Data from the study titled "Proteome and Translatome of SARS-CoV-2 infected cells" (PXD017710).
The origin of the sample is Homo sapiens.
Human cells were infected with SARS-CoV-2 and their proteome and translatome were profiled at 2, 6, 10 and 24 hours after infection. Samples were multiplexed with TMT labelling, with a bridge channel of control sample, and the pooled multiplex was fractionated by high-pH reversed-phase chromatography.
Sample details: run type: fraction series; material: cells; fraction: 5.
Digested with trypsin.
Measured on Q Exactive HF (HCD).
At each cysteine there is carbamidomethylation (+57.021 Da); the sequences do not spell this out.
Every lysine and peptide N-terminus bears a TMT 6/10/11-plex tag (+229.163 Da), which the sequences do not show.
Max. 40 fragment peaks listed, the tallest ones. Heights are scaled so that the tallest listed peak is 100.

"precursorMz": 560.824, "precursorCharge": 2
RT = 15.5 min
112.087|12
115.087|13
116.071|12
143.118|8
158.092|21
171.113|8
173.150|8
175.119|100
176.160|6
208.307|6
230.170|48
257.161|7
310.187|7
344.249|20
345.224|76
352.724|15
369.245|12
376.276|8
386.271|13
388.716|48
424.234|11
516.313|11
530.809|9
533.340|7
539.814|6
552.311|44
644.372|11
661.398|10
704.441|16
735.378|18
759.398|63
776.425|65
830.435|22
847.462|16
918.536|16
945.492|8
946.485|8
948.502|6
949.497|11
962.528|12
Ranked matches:
  RFQDAVR [99%]
Modified residues: only the fixed ones
Chemical formula: C46[13C]4H82N15[15N]O13
Theoretical neutral mass: 1119.6352 Da
Cleavages seen: 6 of 6
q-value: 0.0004
Source protein: ATP-dependent 6-phosphofructokinase, platelet type (PFKP, Q01813)
Position in protein: 375-381
Taxon: Homo sapiens
Measured neutral mass: 1119.633 Da
Stretches of unproven order: none
Identified fragments:
- imm(R-NH3), 112.087
- internal AV-CO, 143.118
- y1-NH3, 158.092
- internal AV, 171.113
- y1, 175.119
- intact tag, 230.170
- y2-NH3, 257.161
- y3, 345.224
- b1, 386.271
- b4++, 388.716
- b5++, 424.234
- b2-NH3, 516.313
- b2, 533.340
- parent-NH3++, 552.311
- b3-NH3, 644.372
- b3, 661.398
- y6, 735.378
- b4-NH3, 759.398
- b4, 776.425
- b5-NH3, 830.435
- b5, 847.462